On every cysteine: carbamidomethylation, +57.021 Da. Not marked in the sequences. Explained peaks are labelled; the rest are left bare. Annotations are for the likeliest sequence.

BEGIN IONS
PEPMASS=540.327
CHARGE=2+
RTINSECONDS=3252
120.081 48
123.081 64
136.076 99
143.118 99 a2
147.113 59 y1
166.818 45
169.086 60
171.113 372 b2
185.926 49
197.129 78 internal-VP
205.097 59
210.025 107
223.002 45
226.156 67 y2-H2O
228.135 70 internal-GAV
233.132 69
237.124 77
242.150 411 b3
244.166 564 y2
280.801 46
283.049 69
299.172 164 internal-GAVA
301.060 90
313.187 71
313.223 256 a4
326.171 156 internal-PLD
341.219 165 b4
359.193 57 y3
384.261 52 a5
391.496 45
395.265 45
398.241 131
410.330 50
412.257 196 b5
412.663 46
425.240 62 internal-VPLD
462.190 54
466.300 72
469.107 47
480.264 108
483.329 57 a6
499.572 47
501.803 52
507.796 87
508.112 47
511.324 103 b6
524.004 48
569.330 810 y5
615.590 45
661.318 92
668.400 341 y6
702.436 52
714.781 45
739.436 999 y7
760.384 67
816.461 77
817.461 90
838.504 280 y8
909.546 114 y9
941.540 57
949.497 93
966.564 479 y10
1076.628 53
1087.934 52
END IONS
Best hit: IGAVAVPLDPK (0.99)
Calculated mass: 1078.6386 Da | Cleavages seen: 9 of 10 | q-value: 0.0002 | Species: Dehalococcoides mccartyi | Precursor neutral mass: 1078.639 Da | Order taken from the database: P7-L8

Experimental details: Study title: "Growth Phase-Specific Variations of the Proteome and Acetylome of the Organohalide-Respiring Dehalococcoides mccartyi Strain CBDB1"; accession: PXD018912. The material is from Dehalococcoides mccartyi CBDB1. Sample conditions: strain: CBDB1; material: cells; medium: carbonate-buffered synthetic medium with acetate, hydrogen and 1,2,3-trichlorobenzene. Digest: trypsin.